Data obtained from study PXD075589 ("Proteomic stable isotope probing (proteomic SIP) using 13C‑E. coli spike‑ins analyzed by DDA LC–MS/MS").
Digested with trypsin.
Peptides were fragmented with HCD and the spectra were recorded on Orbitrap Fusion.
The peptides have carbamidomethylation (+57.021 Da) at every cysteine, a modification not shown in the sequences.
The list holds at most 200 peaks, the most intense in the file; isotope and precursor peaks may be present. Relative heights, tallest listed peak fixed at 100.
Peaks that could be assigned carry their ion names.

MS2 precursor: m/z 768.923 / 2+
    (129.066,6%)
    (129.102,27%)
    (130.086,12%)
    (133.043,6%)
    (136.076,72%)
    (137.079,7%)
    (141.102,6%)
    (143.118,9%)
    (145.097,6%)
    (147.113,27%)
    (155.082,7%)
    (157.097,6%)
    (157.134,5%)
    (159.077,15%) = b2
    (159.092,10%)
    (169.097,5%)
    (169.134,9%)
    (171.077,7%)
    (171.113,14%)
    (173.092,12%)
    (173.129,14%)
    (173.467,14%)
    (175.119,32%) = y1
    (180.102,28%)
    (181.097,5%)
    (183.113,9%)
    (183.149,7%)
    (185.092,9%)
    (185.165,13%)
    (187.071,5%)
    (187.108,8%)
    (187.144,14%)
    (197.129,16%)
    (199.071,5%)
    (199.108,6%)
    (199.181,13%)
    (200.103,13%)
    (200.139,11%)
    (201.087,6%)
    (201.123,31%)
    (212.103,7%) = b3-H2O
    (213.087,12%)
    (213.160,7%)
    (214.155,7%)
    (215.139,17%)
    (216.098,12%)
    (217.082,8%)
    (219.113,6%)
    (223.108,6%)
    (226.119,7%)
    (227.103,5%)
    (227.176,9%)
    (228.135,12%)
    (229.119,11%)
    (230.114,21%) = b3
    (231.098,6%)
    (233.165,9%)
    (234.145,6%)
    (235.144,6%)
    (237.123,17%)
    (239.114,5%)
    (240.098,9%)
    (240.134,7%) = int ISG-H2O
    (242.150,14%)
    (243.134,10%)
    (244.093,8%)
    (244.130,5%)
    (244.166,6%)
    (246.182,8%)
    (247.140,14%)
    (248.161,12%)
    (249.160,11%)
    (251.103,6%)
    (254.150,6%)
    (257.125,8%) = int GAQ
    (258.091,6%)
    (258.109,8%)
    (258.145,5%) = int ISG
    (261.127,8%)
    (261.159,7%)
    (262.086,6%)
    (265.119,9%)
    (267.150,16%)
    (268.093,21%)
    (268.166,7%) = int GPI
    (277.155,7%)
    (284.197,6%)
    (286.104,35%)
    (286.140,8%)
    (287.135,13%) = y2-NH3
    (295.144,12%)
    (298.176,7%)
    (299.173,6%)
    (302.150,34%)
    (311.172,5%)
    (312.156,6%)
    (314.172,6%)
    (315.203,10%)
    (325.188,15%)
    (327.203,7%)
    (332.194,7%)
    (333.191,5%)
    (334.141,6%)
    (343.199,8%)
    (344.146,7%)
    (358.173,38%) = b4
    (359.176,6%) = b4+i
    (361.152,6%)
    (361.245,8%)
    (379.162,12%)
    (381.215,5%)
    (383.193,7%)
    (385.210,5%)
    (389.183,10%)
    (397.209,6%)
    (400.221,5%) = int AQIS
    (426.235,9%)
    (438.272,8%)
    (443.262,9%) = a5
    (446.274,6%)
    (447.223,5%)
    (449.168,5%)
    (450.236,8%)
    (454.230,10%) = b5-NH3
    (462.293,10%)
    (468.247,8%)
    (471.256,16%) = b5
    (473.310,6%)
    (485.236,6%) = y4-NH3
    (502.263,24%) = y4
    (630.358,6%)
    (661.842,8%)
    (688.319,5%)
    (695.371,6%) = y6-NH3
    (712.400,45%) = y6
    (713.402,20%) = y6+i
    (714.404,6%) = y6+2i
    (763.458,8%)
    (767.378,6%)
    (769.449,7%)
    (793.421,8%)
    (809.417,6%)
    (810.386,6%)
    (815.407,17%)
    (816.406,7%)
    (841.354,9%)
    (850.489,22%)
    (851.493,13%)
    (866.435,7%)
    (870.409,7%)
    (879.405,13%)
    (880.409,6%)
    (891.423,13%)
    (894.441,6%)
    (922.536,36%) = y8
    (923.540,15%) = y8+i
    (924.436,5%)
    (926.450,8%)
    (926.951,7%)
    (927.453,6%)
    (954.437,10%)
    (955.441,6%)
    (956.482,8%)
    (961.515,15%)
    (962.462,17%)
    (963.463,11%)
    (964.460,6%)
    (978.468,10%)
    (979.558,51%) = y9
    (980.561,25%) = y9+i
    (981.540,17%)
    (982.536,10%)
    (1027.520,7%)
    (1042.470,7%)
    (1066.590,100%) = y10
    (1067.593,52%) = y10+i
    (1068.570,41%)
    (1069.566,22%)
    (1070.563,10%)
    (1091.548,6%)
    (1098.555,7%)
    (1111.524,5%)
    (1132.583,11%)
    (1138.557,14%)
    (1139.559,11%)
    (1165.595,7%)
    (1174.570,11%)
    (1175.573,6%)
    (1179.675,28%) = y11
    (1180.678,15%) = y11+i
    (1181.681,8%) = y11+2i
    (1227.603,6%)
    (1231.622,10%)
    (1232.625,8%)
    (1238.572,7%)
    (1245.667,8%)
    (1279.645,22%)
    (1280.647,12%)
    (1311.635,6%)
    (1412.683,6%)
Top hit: TGAQISGPIPLPTER - 0.99
Mods: none
Cleavages seen: 9 of 14
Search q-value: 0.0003
Neutral mass: 1535.831 Da
Looks chimeric with: LGATIIYVTHDQTEAM(+15.99)TLGTR (3+, m/z 769.73): 171.113 (b2); 242.150 (b3); 333.191 (y3); 343.199 (b4); 446.274 (y4); 894.441 (y8); 1238.572 (y11)